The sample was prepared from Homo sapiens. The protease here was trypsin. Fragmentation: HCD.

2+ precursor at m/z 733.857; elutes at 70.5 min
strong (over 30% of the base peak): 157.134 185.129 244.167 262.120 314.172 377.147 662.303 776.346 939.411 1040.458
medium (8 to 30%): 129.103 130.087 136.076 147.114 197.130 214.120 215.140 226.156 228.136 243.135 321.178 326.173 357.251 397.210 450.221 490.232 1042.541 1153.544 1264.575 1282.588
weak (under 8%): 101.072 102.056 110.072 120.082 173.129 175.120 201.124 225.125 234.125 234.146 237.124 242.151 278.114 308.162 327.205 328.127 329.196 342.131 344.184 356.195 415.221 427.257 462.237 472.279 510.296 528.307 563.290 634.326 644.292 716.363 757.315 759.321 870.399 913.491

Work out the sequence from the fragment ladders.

Neutral mass 1465.699 Da (precursor m/z 733.857, 2+).

The y series is read from the C-terminus and starts from water plus a proton (19.018):
y1 147.114: +128.096 = K
y2 234.146: +87.032 = S
y3 321.178: +87.032 = S
y4 450.221: +129.043 = E
y6 662.303: +212.082 = tentatively D + P, order unknown
y7 776.346: +114.043 = N
y8 939.411: +163.065 = Y
y9 1040.458: +101.047 = T
y10 1153.544: +113.086 = L/I
y11 1282.588: +129.044 = possibly E
Step from the final y ion to the whole peptide (MH+): 184.12 = tentatively A + L/I, order unknown

From the N-terminus, the b series, with one proton (1.007) as its origin:
b2 185.129: +184.122 = tentatively A + L/I, order unknown
b3 314.172: +129.043 = possibly E
b4 427.257: +113.085 = L/I
b5 528.307: +101.050 = T

The steps fix <gap 184.122><gap 129.043>LTYN<gap 212.082>ESSK, where a mass stands for residues that they leave open. Leu and Ile weigh the same, so both are written L.

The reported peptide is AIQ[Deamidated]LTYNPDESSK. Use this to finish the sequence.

- AI: calculated 184.121, observed 184.122
- Q[Deamidated]: calculated 129.043, observed 129.043
- PD: calculated 212.080, observed 212.082
The peptide's calculated mass is 1465.694 Da.

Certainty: 0.99
Peak assignments: E immonium 102.056; y1-H2O 129.103; y1-NH3 130.087; Y immonium 136.076; y1 147.114; a2 157.134; b2 185.129; int(LT-H2O) 197.130; int(LT) 215.140; y2 234.146; int(IQ[Deamidated]) 243.135; int(YN) 278.114; b3 314.172; y3 321.178; int(Q[Deamidated]LT-H2O) 326.173; int(PDE) 342.131; int(Q[Deamidated]LT) 344.184; b4 427.257; y4 450.221; b5-H2O 510.296; b5 528.307; y6-H2O 644.292; y6 662.303; y7-NH3 759.321; y7 776.346; y8 939.411; y9 1040.458; y10 1153.544; y11-H2O 1264.575; y11 1282.588